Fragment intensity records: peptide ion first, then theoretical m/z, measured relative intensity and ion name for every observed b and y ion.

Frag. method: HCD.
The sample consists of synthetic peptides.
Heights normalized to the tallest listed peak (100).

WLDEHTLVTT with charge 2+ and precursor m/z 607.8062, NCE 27
221.11; 100 y2
994.50; 95 b8
895.43; 40 b7
915.44; 30 y8
120.07; 23 y1
548.28; 18 b9^2
782.35; 14 b6
300.17; 13 b2
1028.53; 13 y9
448.22; 12 b7^2
1095.55; 10 b9
497.75; 9 b8^2
681.30; 6 b5
391.68; 4 b6^2
320.18; 3 y3
415.20; 3 b3
800.41; 3 y7
671.37; 2 y6

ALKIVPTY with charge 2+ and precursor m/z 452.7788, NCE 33
182.08; 100 y1
525.38; 88 b5
426.31; 63 b4
380.18; 51 y3
283.13; 37 y2
313.22; 17 b3
185.13; 13 b2
720.43; 12 y6
723.48; 11 b7
479.25; 5 y4
622.43; 5 b6
311.72; 4 b6^2

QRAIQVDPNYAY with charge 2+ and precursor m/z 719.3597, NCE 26
593.30; 100 b10^2
811.44; 86 b7
511.77; 47 b9^2
628.82; 37 b11^2
696.42; 37 b6
1022.54; 37 b9
253.12; 27 y2
627.28; 27 y5
182.08; 19 y1
469.29; 16 b4
1185.60; 16 b10
597.35; 15 b5
406.22; 8 b7^2
416.18; 7 y3
454.75; 7 b8^2
742.30; 7 y6
1256.64; 5 b11
285.17; 3 b2
356.20; 2 b3
908.49; 2 b8
969.43; 1 y8

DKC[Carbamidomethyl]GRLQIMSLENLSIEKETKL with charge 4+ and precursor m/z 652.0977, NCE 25
652.36; 100 y11^2
773.38; 3 b13^2
788.09; 3 y20^3
132.10; 2 y1
716.36; 2 b12^2

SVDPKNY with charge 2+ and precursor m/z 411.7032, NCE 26
521.27; 100 y4
636.30; 40 y5
187.11; 37 b2
424.22; 13 y3
302.13; 12 b3
182.08; 11 y1
641.33; 7 b6
296.12; 4 y2

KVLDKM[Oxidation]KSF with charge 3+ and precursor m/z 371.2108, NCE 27
492.27; 100 y8^2
442.73; 88 y7^2
166.09; 53 y1
771.37; 42 y6
366.21; 37 b6^2
253.12; 28 y2
328.68; 28 y5^2
386.19; 28 y6^2
528.25; 27 y4
456.28; 26 b4
381.21; 22 y3
656.34; 15 y5
430.26; 10 b7^2
731.41; 10 b6
884.45; 10 y7
473.77; 8 b8^2
228.17; 7 b2
584.38; 6 b5
341.25; 4 b3

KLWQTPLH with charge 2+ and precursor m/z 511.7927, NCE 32
156.08; 100 y1
366.21; 59 y3
781.40; 45 y6
467.26; 24 y4
894.48; 20 y7
867.51; 15 b7
595.32; 11 y5
242.19; 9 b2
269.16; 9 y2
657.37; 8 b5
428.27; 5 b3
556.32; 3 b4
391.20; 2 y6^2
754.42; 2 b6

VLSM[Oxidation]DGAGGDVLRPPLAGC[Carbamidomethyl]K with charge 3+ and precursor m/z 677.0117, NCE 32
791.90; 100 y16^2
734.39; 79 y15^2
670.36; 63 y13^2
908.94; 60 y18^2
742.39; 40 y7
213.16; 34 b2
705.88; 24 y14^2
147.11; 21 y1
555.83; 17 y10^2
865.42; 17 y17^2
364.16; 14 y3
1339.72; 14 y13
435.20; 11 y4
641.85; 10 y12^2
898.49; 10 y8
1011.58; 10 y9
307.14; 9 y2
300.19; 8 b3
965.48; 7 y19^2
1110.65; 7 y10
613.34; 5 y11^2
1282.69; 5 y12
644.32; 4 b13^2
645.34; 4 y6
1410.75; 4 y14
1582.80; 4 y16
1225.67; 3 y11
449.75; 2 y8^2
562.25; 2 b5